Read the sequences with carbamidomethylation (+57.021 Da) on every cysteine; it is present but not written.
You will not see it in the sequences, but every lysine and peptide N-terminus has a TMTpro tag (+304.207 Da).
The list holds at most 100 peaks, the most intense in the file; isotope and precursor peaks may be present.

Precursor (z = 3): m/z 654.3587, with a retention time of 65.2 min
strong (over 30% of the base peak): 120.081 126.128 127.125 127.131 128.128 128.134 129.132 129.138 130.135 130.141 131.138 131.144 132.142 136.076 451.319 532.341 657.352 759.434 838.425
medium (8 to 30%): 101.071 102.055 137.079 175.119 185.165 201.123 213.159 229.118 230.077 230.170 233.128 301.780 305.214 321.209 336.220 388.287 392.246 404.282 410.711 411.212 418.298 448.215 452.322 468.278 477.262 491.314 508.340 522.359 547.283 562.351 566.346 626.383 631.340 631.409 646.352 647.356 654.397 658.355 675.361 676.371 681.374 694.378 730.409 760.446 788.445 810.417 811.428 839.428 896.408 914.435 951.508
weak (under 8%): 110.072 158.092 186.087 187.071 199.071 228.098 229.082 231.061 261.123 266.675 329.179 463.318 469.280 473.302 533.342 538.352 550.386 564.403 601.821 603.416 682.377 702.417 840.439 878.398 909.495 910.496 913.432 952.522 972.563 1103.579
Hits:
  VQVENDNVLVVSGER (prob. 99%)
Chemical formula: C77[13C]7H142N22[15N]2O29
Calculated monoisotopic mass: 1960.0550 Da
Error: -0.4 ppm
Intensity explained: 51%
Precursor neutral mass: 1960.054 Da
Stretches of unproven order: E4-N7, S12-E14
Fragment annotation: 130.141 reporter | 129.138 reporter | 131.144 reporter | 130.135 reporter | 128.128 reporter | 126.128 reporter | 132.142 reporter | 129.132 reporter | 127.125 reporter | 131.138 reporter | 127.131 reporter | 128.134 reporter | 759.434 y7 | 532.341 b2 | 175.119 y1 | 102.055 imm. E | 646.352 y6 | 631.409 b3 | 305.214 tag ion | 404.282 b1 | 547.283 y5 | 448.215 y4 | 647.356 y6 M+1 | 101.071 imm. Q | 533.342 b2 M+1 | 158.092 y1-NH3 | 1103.579 b7 | 603.416 a3

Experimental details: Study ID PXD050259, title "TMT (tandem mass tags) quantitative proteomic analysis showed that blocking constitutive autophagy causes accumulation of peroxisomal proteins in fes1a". Sample: Arabidopsis thaliana. Sample conditions: material: seedlings; medium: MS solid medium. The proteins had been digested by trypsin. For these measurements the instrument was Q Exactive HF and fragmentation was done by HCD.